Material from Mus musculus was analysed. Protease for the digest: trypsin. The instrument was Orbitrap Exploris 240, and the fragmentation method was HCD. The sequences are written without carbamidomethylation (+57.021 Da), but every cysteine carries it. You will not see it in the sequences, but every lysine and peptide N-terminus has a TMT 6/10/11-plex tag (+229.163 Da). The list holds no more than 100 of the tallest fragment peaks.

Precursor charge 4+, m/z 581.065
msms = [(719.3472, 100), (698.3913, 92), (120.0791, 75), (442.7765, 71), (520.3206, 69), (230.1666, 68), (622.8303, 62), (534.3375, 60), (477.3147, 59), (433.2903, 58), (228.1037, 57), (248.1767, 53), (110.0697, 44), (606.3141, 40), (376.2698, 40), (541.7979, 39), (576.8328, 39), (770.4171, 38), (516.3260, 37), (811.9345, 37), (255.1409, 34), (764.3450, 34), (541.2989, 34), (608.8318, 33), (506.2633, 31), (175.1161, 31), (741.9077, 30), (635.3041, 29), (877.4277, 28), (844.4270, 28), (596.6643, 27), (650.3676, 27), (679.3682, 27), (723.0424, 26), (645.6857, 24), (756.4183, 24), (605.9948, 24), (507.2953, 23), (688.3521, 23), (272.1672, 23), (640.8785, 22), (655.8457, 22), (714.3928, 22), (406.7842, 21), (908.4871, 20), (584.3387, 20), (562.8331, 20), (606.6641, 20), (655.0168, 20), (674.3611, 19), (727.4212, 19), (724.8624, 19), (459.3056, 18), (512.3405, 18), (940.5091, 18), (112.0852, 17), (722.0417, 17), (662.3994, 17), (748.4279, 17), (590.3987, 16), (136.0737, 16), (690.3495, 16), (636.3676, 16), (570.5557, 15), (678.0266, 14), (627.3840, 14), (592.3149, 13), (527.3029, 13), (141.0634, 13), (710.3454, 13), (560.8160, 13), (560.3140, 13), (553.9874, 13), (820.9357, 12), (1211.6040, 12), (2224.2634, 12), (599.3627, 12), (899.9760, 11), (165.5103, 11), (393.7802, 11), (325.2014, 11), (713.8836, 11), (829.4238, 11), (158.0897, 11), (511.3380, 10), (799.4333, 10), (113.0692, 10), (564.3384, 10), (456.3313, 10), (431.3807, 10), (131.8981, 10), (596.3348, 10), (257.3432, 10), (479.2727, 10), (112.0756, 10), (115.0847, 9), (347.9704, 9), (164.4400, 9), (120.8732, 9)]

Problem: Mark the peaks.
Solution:
| m/z | ion |
|---|---|
| 376.2698 | y1 |
| 477.3147 | y2 |
| 534.3375 | y3 |
| 688.3521 | b4 |
| 479.2727 | b6++ |
| 584.3387 | b8++ |
| 640.8785 | b9++ |
| 698.3913 | b10++ |
| 741.9077 | b11++ |
| 770.4171 | b12++ |
| 820.9357 | b13++ |
| 459.3056 | y2-H2O |
| 516.3260 | y3-H2O |
| 940.5091 | b6-NH3 |
| 811.9345 | b13-H2O++ |
| 112.0852 | immonium R-NH3 |
| 230.1666 | cleaved tag |

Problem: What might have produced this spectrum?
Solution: CLANLRPLLDSGTM[Oxidation]GTK
How sure: secure, 99%

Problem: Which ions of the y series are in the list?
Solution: y1, y2 and y3.

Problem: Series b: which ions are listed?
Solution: b4, b6, b8, b9, b10, b11, b12 and b13.

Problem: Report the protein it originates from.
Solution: Ubiquitin-like modifier-activating enzyme 6 (Uba6, Q8C7R4), residues 581 to 597.

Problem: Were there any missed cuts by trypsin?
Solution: Missed sites: 0.